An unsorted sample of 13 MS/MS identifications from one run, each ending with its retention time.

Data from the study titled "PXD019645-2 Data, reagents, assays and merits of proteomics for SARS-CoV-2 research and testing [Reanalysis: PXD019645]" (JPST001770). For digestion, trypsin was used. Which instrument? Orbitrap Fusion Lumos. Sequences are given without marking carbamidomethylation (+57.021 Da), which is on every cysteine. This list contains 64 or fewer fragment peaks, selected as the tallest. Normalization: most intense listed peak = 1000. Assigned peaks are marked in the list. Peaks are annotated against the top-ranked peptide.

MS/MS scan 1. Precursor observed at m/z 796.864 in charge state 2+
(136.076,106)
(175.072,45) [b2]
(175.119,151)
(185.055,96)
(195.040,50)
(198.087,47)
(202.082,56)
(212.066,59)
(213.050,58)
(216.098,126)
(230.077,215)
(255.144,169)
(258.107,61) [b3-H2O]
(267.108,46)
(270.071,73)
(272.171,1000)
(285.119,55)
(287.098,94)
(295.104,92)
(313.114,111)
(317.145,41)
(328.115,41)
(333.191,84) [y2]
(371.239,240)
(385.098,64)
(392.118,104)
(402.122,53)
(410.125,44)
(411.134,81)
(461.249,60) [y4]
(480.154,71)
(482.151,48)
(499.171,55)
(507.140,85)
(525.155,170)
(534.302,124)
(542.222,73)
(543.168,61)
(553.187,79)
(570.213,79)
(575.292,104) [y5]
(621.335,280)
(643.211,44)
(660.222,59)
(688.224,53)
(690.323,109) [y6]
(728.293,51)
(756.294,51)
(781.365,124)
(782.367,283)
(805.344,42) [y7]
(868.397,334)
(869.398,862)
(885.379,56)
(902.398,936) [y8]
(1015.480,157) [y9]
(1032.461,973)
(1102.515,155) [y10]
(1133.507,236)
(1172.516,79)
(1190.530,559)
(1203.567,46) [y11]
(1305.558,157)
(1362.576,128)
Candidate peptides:
1. SSTNTSLPDDNGAWK, probability 99%
RT: 8.1 min

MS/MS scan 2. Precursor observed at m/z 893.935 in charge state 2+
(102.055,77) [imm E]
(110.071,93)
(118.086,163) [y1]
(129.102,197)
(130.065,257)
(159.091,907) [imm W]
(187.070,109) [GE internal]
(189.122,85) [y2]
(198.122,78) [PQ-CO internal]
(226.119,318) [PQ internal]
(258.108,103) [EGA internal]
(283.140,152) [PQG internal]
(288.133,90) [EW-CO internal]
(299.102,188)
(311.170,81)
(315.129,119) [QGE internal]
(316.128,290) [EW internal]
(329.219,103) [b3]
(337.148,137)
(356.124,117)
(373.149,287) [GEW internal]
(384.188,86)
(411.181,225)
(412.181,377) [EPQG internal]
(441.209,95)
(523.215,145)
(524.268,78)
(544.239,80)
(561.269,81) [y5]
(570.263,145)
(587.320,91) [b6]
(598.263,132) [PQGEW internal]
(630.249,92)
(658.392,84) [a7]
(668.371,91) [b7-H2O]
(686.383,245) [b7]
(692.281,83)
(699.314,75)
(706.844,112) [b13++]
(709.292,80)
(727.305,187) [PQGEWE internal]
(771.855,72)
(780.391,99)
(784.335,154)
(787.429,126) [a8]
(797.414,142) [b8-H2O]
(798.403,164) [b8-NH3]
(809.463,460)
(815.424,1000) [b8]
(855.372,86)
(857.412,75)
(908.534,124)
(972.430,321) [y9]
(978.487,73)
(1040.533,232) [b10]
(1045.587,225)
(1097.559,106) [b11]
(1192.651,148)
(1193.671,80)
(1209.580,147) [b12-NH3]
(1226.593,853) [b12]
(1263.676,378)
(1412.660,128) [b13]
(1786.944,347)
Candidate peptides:
1. KVTNGSVEPQGEWEGAV, probability 99%
RT: 9.5 min

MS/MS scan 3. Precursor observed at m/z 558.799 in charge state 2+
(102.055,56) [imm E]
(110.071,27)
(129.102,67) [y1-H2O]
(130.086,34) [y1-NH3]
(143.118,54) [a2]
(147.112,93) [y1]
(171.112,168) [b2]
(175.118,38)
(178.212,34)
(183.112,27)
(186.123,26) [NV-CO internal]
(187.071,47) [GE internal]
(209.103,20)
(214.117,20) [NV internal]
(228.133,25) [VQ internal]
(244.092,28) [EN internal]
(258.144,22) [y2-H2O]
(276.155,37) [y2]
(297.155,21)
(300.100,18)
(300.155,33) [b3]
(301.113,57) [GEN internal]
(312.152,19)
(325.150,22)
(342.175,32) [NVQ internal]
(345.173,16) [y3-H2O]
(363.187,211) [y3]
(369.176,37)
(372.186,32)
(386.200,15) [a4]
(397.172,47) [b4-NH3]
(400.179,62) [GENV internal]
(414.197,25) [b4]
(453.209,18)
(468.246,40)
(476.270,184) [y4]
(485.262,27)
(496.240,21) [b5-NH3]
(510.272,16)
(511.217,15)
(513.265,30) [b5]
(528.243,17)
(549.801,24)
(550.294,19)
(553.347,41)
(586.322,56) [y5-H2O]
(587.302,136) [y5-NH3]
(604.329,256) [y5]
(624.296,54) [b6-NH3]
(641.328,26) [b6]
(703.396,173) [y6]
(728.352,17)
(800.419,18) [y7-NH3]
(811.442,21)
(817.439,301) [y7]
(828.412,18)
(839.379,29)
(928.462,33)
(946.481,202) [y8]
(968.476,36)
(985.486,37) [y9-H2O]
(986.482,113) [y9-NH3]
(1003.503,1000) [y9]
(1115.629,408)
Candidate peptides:
1. IGENVQLSEK, probability 99%
RT: 6.7 min

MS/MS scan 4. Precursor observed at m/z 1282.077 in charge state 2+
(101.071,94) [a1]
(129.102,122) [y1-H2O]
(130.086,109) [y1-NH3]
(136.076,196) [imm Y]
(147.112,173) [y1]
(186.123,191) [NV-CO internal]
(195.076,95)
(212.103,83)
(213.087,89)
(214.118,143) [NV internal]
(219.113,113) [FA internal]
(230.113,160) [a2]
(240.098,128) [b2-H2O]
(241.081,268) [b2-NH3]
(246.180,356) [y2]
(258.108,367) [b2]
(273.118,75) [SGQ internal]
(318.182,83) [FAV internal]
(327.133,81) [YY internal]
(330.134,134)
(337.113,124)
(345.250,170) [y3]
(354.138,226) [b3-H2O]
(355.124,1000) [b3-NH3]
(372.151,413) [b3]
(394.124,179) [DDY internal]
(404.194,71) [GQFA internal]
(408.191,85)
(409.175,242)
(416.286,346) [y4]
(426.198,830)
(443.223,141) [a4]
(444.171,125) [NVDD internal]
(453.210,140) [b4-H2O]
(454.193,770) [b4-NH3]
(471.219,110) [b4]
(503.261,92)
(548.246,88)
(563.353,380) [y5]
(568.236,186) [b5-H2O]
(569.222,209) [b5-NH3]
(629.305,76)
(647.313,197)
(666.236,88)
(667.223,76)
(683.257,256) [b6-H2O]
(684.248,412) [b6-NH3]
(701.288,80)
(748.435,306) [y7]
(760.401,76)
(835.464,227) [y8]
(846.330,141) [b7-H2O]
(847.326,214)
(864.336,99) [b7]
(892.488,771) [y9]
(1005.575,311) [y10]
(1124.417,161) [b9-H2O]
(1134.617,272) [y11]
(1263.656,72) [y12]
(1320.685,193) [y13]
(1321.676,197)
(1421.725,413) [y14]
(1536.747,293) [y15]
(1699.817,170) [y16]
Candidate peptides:
1. QENVDDYYDTGEELGSGQFAVVK, probability 99%
RT: 13.1 min

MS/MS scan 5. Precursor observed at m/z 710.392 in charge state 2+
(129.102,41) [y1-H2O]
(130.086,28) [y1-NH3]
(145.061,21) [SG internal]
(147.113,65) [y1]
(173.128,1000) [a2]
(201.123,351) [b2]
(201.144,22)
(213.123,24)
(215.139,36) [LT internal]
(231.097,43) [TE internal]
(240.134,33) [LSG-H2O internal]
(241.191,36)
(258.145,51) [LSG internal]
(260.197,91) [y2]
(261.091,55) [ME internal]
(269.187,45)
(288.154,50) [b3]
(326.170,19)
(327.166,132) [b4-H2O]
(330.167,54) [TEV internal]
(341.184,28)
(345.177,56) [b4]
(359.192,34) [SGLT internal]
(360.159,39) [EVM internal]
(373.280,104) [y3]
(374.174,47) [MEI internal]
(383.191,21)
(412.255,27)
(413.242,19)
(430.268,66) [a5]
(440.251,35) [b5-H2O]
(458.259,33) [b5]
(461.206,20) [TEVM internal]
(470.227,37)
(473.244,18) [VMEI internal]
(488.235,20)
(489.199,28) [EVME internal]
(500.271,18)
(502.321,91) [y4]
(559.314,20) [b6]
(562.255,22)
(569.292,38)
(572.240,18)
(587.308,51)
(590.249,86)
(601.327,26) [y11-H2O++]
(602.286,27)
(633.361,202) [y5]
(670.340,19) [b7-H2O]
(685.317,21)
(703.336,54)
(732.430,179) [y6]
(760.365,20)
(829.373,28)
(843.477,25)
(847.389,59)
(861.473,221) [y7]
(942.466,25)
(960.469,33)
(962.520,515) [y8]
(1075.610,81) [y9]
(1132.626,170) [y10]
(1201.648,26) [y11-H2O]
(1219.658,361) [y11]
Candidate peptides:
1. SLSGLTEVMEILK, probability 99%
RT: 16.5 min

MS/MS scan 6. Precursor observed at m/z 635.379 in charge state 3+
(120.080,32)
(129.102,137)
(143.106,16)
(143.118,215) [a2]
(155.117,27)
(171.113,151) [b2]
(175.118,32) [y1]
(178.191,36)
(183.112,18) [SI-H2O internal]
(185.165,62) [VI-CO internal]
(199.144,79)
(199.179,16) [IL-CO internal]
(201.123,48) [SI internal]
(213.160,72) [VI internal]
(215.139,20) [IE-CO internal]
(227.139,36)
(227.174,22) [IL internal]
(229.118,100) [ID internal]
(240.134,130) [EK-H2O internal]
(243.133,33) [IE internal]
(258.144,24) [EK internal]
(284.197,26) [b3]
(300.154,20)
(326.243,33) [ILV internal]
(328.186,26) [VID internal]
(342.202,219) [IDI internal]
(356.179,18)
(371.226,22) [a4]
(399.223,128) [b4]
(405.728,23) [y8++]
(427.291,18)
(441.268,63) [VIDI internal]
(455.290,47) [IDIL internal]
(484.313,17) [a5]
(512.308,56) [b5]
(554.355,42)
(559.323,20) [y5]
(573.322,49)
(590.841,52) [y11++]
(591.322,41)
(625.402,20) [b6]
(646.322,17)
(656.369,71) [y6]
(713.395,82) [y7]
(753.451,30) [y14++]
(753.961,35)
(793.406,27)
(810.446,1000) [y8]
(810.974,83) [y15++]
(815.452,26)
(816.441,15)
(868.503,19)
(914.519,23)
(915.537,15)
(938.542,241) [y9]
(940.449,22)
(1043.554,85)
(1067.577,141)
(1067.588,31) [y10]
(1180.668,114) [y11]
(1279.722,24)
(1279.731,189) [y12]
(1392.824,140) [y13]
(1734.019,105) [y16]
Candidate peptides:
1. AVIDILVIEKPGPPSSIR, probability 99%
RT: 13.4 min

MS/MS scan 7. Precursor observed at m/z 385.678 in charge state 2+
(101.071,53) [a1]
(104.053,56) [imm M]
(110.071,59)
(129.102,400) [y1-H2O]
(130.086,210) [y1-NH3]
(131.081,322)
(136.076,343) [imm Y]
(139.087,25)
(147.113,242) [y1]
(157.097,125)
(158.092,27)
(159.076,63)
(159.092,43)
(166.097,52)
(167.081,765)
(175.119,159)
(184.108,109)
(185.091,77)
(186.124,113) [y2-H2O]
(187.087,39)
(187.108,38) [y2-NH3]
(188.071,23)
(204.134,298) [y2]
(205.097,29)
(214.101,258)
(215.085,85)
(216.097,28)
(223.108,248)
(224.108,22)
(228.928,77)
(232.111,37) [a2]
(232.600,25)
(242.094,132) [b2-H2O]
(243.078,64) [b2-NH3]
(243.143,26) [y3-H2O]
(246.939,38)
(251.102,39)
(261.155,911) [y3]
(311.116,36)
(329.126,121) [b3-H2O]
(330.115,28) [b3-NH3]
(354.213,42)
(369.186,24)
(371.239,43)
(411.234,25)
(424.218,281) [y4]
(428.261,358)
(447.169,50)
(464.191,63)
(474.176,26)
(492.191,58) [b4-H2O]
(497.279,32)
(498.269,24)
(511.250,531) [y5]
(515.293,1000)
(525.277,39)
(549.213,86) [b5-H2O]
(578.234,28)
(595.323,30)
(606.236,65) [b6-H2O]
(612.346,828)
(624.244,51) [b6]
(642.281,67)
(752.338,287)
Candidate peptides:
1. QMSYGGK, probability 99%
RT: 3.4 min

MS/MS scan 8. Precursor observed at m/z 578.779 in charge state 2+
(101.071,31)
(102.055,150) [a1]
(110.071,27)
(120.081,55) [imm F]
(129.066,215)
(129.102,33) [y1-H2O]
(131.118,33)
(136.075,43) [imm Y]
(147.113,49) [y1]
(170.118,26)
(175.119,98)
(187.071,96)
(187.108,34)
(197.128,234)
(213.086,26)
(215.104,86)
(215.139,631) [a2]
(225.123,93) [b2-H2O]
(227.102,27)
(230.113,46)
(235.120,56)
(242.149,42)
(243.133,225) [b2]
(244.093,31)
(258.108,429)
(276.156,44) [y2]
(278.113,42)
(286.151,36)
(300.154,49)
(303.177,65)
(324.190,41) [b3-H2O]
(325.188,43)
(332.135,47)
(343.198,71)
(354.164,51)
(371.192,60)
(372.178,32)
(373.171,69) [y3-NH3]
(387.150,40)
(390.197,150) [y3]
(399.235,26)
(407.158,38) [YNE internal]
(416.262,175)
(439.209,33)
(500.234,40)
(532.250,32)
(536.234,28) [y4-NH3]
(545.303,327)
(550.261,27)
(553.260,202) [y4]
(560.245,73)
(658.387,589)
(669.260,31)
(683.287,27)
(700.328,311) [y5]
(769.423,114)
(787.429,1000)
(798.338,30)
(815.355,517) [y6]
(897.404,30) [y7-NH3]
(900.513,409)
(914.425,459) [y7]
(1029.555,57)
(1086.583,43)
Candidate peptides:
1. EIVDFYNEK, probability 99%
RT: 10.0 min

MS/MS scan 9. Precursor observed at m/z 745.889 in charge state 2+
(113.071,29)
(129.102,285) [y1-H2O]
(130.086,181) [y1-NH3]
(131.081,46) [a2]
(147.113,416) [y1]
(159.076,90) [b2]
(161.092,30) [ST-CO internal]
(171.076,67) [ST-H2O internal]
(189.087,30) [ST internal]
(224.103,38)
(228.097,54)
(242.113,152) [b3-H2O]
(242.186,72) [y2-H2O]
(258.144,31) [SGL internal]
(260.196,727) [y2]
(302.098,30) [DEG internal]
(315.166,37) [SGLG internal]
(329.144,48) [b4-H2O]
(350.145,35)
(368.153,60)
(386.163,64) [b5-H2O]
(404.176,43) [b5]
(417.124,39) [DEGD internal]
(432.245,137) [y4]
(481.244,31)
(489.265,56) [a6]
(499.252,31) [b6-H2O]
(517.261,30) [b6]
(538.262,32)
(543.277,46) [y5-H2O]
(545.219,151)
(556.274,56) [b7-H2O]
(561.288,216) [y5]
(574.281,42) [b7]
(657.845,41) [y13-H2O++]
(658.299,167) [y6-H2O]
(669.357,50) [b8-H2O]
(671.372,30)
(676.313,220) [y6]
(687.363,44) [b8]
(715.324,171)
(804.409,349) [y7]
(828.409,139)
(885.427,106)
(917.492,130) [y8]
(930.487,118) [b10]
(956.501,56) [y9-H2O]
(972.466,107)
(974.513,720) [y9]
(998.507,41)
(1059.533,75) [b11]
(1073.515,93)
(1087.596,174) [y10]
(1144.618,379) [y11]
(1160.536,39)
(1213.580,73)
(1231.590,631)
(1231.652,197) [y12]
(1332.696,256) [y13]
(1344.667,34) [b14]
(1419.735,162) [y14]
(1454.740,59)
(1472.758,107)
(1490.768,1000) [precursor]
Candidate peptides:
1. ASTSGLGIKDEGDIK, probability 99%
RT: 6.6 min

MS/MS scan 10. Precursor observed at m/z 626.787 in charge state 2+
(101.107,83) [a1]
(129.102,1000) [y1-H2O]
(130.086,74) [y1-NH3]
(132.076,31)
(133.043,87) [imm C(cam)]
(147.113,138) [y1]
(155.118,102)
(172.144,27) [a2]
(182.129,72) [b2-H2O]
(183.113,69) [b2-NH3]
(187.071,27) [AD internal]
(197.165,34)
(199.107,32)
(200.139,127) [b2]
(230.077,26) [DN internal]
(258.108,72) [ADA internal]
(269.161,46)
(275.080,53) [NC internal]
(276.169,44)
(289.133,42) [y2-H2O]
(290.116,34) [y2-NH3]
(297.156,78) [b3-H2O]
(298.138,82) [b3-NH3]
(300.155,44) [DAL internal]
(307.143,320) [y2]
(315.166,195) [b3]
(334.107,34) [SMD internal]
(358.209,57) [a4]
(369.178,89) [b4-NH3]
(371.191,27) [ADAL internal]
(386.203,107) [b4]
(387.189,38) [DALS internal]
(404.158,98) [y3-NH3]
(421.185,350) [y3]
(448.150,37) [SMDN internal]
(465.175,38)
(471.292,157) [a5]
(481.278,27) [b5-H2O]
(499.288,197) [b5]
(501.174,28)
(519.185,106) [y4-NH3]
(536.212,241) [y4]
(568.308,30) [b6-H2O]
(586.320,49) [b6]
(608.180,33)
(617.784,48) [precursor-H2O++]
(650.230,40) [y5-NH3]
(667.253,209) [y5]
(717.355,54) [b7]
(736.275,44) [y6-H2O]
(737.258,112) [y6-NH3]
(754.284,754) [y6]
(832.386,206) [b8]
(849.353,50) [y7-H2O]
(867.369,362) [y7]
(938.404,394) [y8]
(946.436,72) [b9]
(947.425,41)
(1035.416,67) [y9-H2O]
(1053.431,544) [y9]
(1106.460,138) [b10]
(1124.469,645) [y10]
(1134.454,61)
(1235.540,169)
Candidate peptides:
1. KADALSMDNCK, probability 99%
RT: 4.7 min

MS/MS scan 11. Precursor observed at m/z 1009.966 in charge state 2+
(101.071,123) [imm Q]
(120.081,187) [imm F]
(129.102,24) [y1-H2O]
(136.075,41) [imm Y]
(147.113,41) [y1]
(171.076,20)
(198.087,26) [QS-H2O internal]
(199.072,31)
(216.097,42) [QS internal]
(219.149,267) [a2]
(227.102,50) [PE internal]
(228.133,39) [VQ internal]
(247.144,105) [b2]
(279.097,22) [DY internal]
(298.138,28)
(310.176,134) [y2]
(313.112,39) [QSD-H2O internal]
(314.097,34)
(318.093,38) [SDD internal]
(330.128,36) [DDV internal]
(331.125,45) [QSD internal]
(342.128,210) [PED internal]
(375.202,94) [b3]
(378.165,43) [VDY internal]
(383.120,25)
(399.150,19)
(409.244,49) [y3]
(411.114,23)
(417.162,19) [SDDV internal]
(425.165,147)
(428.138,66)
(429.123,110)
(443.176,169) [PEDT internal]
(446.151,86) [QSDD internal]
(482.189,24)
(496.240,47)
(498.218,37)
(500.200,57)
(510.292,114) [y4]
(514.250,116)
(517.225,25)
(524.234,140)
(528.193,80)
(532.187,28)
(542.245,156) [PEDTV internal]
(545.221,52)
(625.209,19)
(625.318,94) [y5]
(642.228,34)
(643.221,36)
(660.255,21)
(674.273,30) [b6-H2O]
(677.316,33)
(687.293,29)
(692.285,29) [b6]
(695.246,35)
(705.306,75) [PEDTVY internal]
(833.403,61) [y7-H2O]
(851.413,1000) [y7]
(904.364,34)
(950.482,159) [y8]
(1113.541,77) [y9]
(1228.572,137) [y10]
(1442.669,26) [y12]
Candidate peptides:
1. FVQSDDVDYVPEDTVYK, probability 99%
RT: 11.3 min

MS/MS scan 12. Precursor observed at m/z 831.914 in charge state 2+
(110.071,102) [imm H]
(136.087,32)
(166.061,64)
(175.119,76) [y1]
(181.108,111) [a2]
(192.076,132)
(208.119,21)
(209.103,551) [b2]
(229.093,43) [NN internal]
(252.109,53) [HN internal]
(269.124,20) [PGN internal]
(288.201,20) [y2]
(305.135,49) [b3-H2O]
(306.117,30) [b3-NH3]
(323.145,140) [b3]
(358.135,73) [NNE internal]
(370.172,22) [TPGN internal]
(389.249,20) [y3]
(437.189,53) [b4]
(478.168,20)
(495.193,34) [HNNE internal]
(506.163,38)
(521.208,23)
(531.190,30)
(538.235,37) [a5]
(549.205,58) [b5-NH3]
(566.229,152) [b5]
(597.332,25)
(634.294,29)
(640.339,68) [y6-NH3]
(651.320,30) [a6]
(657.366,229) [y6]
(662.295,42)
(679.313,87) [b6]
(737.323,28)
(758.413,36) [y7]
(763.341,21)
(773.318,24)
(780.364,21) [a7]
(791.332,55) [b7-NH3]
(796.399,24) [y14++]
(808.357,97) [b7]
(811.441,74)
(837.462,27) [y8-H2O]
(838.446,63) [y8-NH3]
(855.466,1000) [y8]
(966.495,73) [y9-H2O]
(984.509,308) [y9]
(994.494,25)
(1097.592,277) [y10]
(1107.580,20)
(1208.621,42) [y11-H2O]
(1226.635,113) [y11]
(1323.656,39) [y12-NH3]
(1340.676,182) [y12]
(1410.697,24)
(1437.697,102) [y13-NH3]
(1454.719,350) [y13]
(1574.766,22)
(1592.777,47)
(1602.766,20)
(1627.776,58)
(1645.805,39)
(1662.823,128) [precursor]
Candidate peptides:
1. AHNNELEPTPGNTLR, probability 99%
RT: 6.3 min

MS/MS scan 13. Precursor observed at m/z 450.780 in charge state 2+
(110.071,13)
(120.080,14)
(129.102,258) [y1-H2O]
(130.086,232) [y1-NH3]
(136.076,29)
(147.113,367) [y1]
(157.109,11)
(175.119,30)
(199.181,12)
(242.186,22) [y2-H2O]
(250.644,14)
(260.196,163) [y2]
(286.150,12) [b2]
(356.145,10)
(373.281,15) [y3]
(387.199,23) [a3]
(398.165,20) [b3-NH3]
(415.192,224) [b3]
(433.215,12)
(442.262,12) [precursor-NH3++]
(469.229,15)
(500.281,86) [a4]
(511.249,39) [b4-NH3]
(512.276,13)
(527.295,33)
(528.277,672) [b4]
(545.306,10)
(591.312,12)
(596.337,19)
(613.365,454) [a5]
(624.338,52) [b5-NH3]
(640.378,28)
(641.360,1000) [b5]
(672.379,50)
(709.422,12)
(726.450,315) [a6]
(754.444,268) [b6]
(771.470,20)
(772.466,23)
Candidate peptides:
1. REEIIIK, probability 99%
RT: 5.7 min